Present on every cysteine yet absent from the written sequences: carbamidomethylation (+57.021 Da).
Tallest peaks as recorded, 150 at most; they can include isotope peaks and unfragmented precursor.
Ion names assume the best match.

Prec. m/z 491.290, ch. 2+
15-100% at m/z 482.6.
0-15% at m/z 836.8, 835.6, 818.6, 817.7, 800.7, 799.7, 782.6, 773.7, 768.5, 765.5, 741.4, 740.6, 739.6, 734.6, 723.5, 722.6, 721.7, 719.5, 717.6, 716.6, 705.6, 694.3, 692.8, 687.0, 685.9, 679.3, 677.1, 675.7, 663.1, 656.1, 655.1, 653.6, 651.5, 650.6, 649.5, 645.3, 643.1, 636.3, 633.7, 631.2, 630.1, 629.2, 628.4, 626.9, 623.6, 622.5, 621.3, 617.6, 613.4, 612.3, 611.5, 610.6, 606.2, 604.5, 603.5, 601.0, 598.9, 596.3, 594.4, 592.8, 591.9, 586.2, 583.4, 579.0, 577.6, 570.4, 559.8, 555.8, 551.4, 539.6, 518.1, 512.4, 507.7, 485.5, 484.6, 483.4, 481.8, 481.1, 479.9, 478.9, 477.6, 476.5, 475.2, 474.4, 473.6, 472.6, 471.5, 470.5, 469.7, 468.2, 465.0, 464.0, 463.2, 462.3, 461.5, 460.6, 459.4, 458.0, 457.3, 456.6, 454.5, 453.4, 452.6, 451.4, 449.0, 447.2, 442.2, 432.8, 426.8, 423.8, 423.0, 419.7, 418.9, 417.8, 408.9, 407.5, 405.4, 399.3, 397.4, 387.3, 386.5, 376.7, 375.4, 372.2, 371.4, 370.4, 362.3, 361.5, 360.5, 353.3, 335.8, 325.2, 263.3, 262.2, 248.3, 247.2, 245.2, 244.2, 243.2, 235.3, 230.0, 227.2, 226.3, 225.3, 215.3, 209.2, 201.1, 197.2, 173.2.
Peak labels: 361.5: y3 +LTK | 611.5: y5 +HL | 739.6: y6 +Q | 482.6: parent-H2O²⁺ | 362.3: y3 iso1 | 612.3: y5 iso1 | 740.6: y6 iso1
Proposed peptide: EIQHLLTK
Certainty: confident
Monoisotopic mass: 980.5655 Da; Matched intensity: 51%; Bond coverage: 3 of 7; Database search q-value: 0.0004; Neutral mass: 980.565 Da; Order not fixed by the main ion series: E1-I2, H4-L5, L6-K8

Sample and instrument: The sample was taken from Selaginella moellendorffii. Conditions of this sample: run type: fraction series; material: green tissue; extract: native protein extract, size exclusion chromatography; fraction: SEC fraction 30. Enzyme used for proteolysis: trypsin. Recorded on Orbitrap Fusion Lumos. MS2 resolution: low (0.5 m/z tolerance).